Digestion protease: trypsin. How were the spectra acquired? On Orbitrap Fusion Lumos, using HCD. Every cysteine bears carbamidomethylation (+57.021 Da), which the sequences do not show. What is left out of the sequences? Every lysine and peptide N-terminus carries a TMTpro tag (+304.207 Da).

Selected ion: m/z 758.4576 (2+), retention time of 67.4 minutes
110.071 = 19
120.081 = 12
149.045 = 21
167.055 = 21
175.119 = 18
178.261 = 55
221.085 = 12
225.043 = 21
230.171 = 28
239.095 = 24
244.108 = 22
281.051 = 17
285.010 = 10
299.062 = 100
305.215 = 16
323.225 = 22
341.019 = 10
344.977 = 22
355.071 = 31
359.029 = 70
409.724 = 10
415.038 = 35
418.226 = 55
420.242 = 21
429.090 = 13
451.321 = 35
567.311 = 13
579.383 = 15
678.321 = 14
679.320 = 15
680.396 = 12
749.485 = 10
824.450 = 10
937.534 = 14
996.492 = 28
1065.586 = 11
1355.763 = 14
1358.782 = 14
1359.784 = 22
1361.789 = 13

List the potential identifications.
DFLSGIQK
Reliability: confident, 99%

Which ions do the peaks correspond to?
* 120.081 = imm(F)
* 305.215 = tag ion
* 420.242 = b1
* 451.321 = y1
* 567.311 = b2
* 579.383 = y2
* 680.396 = b3
* 749.485 = y4
* 824.450 = b5
* 937.534 = b6
* 1065.586 = b7